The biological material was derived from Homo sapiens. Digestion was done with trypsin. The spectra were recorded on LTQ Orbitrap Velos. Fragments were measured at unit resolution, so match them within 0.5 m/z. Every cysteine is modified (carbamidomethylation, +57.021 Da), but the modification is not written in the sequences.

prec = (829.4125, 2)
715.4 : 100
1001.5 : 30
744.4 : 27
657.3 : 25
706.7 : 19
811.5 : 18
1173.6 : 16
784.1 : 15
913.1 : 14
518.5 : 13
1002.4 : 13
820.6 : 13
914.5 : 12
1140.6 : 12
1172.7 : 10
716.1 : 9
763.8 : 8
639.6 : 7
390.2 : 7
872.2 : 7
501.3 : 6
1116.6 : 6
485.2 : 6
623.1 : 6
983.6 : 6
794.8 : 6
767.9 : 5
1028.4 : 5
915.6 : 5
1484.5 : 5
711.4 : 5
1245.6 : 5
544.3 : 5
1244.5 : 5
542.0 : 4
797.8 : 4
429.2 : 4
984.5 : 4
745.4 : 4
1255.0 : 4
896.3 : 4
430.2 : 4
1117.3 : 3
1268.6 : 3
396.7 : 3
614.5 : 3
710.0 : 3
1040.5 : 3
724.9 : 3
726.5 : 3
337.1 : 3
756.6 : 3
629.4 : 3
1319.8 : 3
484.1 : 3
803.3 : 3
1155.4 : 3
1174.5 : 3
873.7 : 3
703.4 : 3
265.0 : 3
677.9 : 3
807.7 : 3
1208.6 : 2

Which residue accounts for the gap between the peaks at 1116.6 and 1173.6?
The spacing of 57.0 matches glycine (G), whose residue mass is 57.0.

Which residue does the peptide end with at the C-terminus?
Arginine (R).

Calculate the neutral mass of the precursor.
Mass (neutral) 1656.810 Da, computed as (m/z − 1.00728) × 2.

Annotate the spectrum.
390.2: y3+ +SQR
518.5: y4+ +K
744.4: y6+ +PE
1001.5: y8+ +EK
1116.6: y9+ +D
1173.6: y10+ +G
715.4: y13++ +GKA
485.2: b5+
657.3: b7+ +GD
914.5: b9+ +EK
1140.6: b11+ +PE
1268.6: b12+ +K
820.6: p-H2O++
745.4: y6+ iso1
915.6: b9+ iso1
1002.4: y8+ iso1
1174.5: y10+ iso1

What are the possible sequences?
* [Acetyl]-ADGKAGDEKPEKSQR (near certain)

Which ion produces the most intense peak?
Peak m/z 715.4 -> y13++: the last 13 residues (GKAGDEKPEKSQR), charge 2+.

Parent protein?
PEST proteolytic signal-containing nuclear protein (PCNP, Q8WW12), residues 2 to 16.

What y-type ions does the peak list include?
y3, y4, y6, y8, y9, y10 and y13.